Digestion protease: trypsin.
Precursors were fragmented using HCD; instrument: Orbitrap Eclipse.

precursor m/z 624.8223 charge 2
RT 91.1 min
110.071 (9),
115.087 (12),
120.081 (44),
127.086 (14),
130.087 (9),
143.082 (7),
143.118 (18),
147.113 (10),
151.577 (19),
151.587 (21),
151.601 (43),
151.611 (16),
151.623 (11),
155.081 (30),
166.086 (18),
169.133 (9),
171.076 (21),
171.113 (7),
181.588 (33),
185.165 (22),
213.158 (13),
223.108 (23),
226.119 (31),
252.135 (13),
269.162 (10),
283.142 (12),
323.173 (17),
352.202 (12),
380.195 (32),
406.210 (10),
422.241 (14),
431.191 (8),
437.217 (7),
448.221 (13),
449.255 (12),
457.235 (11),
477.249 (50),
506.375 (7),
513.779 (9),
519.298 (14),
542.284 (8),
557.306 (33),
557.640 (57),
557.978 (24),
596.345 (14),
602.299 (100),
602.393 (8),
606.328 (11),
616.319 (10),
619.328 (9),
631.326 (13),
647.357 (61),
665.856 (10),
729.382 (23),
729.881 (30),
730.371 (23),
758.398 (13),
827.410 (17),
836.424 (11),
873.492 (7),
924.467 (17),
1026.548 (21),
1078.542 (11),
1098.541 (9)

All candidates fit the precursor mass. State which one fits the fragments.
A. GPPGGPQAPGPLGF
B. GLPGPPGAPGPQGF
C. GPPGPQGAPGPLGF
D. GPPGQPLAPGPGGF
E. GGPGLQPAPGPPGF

B

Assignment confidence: secure, 99%
Peak assignments: y_1 166.09, y_2 223.11, y_4 448.22, y_6 602.30, y_8 730.37, y_9 827.41, y_10 924.47, y_12 1078.54, b_2 171.11, b_5 422.24, b_6 519.30, b_8 647.36, b_12 1026.55, y_4-NH3 431.19, a_2 143.12, prec-NH3++ 616.32, int PGA 226.12, int PGP 252.14, int GPQ 283.14, int PPGA 323.17, int PGPQ 380.20, int PGPPG 406.21, int PGPQG 437.22, int PGPPGA 477.25, Imm-F 120.08